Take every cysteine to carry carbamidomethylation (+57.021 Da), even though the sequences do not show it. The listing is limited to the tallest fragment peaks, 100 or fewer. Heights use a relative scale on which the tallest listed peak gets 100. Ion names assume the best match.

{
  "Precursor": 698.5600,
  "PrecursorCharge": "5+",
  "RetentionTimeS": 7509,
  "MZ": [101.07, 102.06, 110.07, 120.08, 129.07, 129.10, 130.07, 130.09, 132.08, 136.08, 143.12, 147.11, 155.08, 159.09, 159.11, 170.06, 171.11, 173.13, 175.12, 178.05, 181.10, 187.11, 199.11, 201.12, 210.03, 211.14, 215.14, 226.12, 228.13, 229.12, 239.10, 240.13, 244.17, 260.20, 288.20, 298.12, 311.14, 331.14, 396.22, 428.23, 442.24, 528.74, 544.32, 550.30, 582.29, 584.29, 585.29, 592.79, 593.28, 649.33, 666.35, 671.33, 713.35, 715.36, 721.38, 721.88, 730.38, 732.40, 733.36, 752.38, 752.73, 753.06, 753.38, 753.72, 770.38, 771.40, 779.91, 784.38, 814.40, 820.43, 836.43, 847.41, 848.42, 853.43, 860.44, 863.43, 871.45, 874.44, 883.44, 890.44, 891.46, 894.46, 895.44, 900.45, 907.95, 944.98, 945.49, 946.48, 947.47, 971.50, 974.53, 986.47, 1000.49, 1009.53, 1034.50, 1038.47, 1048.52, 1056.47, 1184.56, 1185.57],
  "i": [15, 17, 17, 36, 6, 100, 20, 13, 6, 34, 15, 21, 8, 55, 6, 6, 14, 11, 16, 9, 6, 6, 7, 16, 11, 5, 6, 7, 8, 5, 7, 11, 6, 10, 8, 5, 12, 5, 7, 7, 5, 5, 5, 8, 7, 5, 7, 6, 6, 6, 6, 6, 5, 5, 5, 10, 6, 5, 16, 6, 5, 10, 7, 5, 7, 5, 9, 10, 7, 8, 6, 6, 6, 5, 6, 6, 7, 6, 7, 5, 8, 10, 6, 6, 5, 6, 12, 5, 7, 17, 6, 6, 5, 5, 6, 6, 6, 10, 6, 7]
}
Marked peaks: y1 = 147.11, y2 = 260.20, y9++ = 544.32, y11++ = 666.35, y16++ = 945.49, y17++ = 1009.53, b6 = 730.38, b15++ = 900.45, y1-H2O = 129.10, y1-NH3 = 130.09, y12-H2O++ = 721.38, y12-NH3++ = 721.88, y13-NH3++ = 771.40, y14-H2O++ = 836.43, b2-NH3 = 240.13, b2-H2O++ = 120.08, b6-NH3 = 713.35, b7-NH3 = 784.38, b8-NH3 = 883.44, b8-NH3++ = 442.24, b15-H2O++ = 891.46, a1 = 101.07, immonium E = 102.06, immonium W = 159.09
Suggested sequence: QKKESEAVEWQQKAQ(deam)MVQEDLEKTRAELK, uncertain, 50%; alternatively QKKESEAVEWQ(deam)QKAQMVQEDLEKTRAELK, outside chance, 15%; alternatively QKKESEAVEWQQ(deam)KAQMVQEDLEKTRAELK, outside chance, 15%; alternatively Q(deam)KKESEAVEWQQKAQMVQEDLEKTRAELK, outside chance, 5%
Same sequence; the site is what is uncertain.
From protein: Moesin (MSN, P26038); Observed mass: 3487.764 Da

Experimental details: The sample derives from Homo sapiens. The sample: material: peripheral blood mononuclear cells; treatment: inflammatory stimulation; extract: cytoplasmic protein fraction; method: Q Exactive, shotgun LC-MS/MS. Protease for the digest: trypsin. Fragmentation type: HCD.